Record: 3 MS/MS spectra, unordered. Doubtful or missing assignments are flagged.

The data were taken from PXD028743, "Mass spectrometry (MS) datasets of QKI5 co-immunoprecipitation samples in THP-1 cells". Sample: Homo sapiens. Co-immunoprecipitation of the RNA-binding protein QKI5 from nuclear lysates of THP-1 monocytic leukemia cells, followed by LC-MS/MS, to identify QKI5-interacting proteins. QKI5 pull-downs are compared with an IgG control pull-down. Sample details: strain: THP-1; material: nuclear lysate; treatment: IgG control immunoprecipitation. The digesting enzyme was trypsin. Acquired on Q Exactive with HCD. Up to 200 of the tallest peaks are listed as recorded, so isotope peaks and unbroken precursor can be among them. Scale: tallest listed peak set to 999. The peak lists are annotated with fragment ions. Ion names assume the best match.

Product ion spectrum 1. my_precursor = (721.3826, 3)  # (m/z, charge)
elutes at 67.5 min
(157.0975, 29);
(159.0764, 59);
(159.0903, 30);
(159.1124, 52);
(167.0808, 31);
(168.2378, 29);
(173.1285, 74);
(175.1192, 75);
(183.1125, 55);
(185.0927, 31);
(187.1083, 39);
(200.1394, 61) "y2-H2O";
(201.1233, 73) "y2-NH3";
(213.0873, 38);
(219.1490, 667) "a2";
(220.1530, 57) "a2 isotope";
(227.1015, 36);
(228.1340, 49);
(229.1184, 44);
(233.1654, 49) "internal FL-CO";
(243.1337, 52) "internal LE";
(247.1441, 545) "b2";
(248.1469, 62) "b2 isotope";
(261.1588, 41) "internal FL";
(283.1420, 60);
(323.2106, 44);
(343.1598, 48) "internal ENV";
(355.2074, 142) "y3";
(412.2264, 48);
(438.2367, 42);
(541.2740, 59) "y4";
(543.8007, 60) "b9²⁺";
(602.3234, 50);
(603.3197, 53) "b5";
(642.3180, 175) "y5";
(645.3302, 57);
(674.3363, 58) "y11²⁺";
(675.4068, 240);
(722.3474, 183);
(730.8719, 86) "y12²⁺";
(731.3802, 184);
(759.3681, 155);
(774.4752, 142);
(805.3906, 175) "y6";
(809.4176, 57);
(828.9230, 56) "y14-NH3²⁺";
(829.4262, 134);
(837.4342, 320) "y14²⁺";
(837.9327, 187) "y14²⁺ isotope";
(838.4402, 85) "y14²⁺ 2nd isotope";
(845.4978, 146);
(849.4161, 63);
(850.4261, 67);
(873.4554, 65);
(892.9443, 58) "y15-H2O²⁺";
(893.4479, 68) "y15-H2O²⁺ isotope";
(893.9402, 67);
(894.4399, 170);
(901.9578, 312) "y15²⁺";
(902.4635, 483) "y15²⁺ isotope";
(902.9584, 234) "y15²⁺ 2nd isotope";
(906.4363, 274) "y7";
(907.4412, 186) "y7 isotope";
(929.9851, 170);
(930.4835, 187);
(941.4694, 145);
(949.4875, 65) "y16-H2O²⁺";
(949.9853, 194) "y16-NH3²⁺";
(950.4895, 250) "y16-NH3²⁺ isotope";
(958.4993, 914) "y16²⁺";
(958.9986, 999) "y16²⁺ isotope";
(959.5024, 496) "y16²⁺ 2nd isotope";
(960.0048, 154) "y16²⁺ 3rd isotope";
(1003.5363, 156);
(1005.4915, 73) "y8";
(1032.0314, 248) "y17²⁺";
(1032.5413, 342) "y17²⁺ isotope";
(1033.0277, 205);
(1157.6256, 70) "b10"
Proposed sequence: VFLENVIRDAVTYTE(+57.02)HAK
Reliability: tentative, 40%
Not ruled out: VFLENVIRDAVTYTEH(+57.02)AK, doubtful, 30%
Too few site-determining ions to place the modification firmly.

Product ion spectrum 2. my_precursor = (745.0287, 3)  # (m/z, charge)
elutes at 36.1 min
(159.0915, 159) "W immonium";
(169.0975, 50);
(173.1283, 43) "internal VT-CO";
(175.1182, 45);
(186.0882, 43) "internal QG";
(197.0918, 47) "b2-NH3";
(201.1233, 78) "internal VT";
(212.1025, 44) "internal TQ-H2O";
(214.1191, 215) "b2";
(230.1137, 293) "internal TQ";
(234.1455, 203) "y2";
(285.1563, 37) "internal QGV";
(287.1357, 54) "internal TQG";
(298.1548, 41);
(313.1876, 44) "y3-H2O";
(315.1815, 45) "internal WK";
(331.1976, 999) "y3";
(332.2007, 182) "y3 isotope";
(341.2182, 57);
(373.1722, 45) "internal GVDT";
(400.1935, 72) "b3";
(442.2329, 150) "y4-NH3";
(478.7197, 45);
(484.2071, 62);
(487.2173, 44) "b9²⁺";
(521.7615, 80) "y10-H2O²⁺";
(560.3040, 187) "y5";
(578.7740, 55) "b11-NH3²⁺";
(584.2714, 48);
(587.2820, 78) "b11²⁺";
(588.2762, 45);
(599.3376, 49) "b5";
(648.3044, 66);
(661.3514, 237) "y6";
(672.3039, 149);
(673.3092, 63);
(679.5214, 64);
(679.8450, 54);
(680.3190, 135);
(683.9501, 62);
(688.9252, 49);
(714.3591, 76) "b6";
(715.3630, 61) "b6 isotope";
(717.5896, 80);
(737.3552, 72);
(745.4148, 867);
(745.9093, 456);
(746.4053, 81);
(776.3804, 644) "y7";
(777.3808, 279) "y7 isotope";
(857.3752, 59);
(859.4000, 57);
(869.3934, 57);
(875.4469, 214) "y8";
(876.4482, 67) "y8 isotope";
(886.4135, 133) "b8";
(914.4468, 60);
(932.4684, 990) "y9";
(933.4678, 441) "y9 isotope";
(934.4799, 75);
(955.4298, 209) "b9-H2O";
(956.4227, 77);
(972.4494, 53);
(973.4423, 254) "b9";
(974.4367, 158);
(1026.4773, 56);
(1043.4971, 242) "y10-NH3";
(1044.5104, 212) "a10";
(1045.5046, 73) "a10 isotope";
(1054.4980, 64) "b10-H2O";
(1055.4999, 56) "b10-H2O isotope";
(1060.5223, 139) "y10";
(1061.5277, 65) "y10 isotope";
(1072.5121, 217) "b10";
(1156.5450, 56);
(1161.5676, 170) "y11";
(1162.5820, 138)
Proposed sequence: VNWKADGN(+0.98)SVTQGVDTTQPSK
Reliability: fairly confident, 95%
Calculated mass: 2232.0659 Da
Backbone bonds with an ion: 15 of 20
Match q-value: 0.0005

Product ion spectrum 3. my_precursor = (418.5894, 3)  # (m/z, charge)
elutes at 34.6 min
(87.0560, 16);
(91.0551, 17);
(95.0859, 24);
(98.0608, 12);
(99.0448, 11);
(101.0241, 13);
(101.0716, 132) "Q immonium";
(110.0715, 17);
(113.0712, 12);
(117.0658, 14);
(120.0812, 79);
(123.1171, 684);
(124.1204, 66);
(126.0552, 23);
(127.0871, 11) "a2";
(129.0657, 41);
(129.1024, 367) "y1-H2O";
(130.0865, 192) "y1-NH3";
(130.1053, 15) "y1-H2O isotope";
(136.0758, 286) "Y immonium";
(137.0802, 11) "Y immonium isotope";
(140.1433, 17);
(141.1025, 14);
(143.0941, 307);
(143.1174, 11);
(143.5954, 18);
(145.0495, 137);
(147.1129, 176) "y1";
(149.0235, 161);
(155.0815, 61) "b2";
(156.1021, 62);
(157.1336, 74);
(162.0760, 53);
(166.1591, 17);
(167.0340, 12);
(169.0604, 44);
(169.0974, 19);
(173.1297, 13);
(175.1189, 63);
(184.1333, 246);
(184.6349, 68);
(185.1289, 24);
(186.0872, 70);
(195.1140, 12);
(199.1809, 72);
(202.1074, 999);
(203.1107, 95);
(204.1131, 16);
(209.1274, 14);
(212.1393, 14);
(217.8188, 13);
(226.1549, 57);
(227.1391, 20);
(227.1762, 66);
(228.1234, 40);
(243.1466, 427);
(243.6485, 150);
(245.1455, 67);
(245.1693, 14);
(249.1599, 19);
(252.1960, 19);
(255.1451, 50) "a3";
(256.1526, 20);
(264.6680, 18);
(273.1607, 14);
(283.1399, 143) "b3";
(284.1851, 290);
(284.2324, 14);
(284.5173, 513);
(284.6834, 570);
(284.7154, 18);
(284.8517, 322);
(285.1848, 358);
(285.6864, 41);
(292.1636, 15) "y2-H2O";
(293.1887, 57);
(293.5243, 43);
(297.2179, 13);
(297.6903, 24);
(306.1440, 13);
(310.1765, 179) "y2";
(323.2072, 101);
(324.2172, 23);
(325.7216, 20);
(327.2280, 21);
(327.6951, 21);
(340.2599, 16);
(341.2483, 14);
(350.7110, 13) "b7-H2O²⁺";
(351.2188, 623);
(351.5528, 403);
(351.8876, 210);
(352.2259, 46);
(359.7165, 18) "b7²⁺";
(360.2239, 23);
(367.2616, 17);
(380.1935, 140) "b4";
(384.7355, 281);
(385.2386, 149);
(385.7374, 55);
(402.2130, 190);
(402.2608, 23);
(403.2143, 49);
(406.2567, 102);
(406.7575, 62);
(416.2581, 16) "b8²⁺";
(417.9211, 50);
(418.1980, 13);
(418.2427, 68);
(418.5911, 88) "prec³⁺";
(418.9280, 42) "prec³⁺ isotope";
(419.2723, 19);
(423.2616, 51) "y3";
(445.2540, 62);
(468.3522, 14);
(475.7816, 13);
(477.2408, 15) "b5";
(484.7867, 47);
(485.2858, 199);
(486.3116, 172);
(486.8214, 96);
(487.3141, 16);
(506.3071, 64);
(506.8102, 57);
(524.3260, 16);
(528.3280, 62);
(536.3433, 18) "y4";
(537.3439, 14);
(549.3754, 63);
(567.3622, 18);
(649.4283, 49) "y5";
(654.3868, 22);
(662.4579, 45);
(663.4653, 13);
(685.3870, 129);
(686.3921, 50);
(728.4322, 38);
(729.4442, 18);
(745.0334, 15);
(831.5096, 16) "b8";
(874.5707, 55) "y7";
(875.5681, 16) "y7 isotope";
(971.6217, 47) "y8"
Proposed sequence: PGQPPKLLIYK
Reliability: confident, 99%
Calculated mass: 1252.7543 Da
Backbone bonds with an ion: 9 of 10
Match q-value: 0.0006